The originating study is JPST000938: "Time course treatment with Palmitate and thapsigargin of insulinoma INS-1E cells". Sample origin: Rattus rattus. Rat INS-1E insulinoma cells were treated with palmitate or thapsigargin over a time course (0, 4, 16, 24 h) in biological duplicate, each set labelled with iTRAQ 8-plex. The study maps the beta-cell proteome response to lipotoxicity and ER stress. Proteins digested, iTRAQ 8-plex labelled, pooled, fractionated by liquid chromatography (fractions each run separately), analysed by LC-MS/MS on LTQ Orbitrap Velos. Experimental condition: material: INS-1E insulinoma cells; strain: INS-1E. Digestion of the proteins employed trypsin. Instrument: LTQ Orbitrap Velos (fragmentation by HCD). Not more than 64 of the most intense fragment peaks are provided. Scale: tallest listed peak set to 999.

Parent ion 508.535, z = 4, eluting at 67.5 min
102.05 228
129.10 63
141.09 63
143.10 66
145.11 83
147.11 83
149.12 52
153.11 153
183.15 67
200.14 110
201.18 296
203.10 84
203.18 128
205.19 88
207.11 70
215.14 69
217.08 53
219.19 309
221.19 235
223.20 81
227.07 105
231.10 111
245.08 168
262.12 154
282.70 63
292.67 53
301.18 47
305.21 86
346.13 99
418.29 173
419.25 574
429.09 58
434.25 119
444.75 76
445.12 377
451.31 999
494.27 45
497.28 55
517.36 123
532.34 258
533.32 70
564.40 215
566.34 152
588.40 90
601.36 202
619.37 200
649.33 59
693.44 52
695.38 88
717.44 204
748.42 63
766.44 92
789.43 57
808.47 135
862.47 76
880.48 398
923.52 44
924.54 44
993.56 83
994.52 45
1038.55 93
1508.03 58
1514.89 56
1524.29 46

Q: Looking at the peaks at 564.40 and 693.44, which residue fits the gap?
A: The separation is 129.04, consistent with glutamate (E) at residue mass 129.04.

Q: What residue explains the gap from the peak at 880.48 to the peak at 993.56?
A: The step is 113.08; leucine or isoleucine (L/I) has residue mass 113.08 and matches it.

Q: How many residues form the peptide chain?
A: 12 amino acid residues.

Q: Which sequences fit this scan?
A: [iTRAQ8plex]-NLSFNITEDELK[iTRAQ8plex]
Certainty: 0.99

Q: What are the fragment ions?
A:
y1	451.31
y2	564.40
y2(2+)	282.70
y3	693.44
y4	808.47
y6	1038.55
b1	419.25
b2	532.34
b3	619.37
b4	766.44
b5	880.48
b6	993.56
b3-H2O	601.36
b4-H2O	748.42
b5-H2O	862.47
int. TE-CO	203.10
int. IT	215.14
int. ED-CO	217.08
int. ED-H2O	227.07
int. TE	231.10
int. ED	245.08
int. FN	262.12
int. TED	346.13
immonium E	102.05
intact tag	305.21

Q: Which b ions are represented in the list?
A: b1, b2, b3, b4, b5 and b6.